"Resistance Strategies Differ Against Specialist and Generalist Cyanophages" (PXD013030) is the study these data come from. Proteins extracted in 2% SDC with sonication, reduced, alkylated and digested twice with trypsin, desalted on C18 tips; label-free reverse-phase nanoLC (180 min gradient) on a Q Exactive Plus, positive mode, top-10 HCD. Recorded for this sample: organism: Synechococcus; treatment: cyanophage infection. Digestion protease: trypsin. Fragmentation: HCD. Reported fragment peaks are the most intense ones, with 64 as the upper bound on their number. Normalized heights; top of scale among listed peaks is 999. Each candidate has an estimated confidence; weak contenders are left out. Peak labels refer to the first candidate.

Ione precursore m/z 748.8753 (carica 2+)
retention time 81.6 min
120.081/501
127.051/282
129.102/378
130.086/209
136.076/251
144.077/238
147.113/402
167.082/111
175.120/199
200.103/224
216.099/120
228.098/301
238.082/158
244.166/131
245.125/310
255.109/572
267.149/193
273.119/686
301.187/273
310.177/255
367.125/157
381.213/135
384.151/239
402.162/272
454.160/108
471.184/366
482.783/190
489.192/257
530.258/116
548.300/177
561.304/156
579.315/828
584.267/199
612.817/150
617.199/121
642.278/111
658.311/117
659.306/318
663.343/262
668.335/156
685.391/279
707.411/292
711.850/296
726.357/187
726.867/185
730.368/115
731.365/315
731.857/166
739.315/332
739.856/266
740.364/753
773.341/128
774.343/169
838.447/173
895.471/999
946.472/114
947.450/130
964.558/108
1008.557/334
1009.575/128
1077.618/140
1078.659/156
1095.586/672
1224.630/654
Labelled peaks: y1-H2O = 129.102 | y1-NH3 = 130.086 | immonium Y = 136.076 | a1 = 144.077 | y1 = 147.113 | a2 = 245.125 | b2-H2O = 255.109 | b2 = 273.119 | y2 = 310.177 | y3 = 381.213 | b3-H2O = 384.151 | b3 = 402.162 | b4-H2O = 471.184 | b4 = 489.192 | y10 2+ = 548.300 | y5-H2O = 561.304 | y5 = 579.315 | b5-H2O = 584.267 | y11 2+ = 612.817 | b6-NH3 = 642.278 | b6 = 659.306 | y12 2+ = 663.343 | y6 = 707.411 | precursor-NH3 2+ = 740.364 | y7 = 838.447 | y8 = 895.471 | y9 = 1008.557 | y10 = 1095.586 | y11 = 1224.630
Best hit: [Carbamidomethyl]-NTESLGMKPTAYK
P(correct): 0.90
Other candidates: none
Calculated mass: 1495.7341 Da
Precursor error: +1.3 ppm
Bonds covered: 11 of 12
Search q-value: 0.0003